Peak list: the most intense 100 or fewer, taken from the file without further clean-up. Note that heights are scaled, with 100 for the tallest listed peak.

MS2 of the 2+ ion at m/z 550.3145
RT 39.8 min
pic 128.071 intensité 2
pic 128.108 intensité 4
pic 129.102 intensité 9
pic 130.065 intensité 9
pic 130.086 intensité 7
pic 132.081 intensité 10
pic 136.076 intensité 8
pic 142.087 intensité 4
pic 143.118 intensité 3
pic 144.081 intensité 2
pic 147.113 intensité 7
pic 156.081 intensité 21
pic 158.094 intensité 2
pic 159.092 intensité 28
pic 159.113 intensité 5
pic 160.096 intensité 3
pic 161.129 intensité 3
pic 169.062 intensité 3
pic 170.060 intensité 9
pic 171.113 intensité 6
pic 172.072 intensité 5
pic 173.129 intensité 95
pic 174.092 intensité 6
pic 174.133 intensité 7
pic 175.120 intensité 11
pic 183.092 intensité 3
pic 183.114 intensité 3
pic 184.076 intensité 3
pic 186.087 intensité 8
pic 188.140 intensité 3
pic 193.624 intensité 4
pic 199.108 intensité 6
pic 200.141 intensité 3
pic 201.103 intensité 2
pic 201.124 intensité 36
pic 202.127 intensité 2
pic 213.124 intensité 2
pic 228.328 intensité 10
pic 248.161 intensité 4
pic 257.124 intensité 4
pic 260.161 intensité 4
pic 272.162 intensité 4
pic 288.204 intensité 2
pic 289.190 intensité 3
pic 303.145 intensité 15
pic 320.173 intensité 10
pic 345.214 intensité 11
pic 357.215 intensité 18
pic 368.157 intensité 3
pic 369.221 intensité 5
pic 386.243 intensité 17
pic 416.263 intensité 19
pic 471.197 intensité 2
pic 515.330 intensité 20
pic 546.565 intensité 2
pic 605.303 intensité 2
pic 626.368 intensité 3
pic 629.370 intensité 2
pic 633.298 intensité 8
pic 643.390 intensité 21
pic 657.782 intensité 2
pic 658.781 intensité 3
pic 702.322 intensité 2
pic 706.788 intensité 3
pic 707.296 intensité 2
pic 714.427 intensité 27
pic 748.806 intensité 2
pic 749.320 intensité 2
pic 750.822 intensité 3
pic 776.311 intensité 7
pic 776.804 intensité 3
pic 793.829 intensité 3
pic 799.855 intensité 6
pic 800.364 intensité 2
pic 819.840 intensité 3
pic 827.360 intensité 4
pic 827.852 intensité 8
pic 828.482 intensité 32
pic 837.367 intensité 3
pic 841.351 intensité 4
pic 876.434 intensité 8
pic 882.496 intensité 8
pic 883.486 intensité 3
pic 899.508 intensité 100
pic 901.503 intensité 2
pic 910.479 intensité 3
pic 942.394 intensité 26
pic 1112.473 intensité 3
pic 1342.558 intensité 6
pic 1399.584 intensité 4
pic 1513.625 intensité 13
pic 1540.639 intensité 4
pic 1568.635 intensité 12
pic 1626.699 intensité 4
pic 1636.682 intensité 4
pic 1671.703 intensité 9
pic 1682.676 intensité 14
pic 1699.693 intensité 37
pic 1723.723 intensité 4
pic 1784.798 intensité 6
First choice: TVANAQVGAIR, probability 99%
Mods: none; Chemical formula: C46H82N16O15; Theoretical neutral mass: 1098.6146 Da; Precursor mass error: -0.1 ppm; Bonds covered: 8 of 10; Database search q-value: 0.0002; Species: Kingella kingae; Precursor neutral mass: 1098.614 Da; Order taken from the database: T1-V2, G8-A9
What each peak is: 143.12: VA-CO internal, 158.09: y1-NH3, 171.11: VA internal, 173.13: a2, 174.13: a2 M+1, 175.12: y1, 183.11: b2-H2O, 186.09: AN internal, 201.12: b2, 202.13: b2 M+1, 257.12: ANA internal, 272.16: b3, 288.20: y2, 416.26: y4, 515.33: y5, 626.37: y6-NH3, 643.39: y6, 714.43: y7, 899.51: y9

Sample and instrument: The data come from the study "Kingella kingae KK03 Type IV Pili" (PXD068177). organism=Kingella kingae PYKK081. Conditions of this sample: strain: KK03; genotype: wild type; material: purified type IV pili; medium: chocolate agar. The protein sample was treated with trypsin for digestion. Recorded on Orbitrap Exploris 480.